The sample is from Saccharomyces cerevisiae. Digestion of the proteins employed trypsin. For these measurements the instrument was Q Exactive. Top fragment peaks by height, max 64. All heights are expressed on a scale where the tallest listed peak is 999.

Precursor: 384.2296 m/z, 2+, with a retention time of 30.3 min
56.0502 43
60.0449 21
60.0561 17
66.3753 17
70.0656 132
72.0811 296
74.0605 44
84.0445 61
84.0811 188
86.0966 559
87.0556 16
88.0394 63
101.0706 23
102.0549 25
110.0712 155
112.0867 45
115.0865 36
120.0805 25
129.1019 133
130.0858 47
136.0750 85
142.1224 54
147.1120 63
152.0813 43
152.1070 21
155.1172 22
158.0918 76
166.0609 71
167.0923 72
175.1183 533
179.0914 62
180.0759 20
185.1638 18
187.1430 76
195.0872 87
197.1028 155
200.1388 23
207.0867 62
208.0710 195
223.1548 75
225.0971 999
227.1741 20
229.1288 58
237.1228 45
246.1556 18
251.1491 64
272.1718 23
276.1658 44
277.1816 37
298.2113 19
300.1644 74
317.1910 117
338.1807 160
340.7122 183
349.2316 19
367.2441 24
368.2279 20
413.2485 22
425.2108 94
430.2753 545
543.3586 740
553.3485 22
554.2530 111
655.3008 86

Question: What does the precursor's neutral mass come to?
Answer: 766.445 Da, the result of (m/z minus 1.00728) times 2.

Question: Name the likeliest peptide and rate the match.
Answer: SHILAAR - 99%

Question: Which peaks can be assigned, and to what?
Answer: 60.0449 is a(1), 86.0966 is L/I immonium, 110.0712 is H immonium, 112.0867 is R-NH3 immonium, 158.0918 is y(1)-NH3, 175.1183 is y(1), 197.1028 is a(2), 207.0867 is b(2)-H2O, 223.1548 is HI-CO internal, 225.0971 is b(2), 227.1741 is IL internal, 229.1288 is y(2)-NH3, 246.1556 is y(2), 251.1491 is HI internal, 298.2113 is ILA internal, 300.1644 is y(3)-NH3, 317.1910 is y(3), 338.1807 is b(3), 340.7122 is y(6)++, 413.2485 is y(4)-NH3, 430.2753 is y(4), 543.3586 is y(5)

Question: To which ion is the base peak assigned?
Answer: The peak at m/z 225.0971 is assigned to b(2), which represents the first 2 residues (SH), charge 1+.

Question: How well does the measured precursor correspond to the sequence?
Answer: We calculate m/z 384.2298, so the error is -0.4 ppm.

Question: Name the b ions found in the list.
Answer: b2 and b3.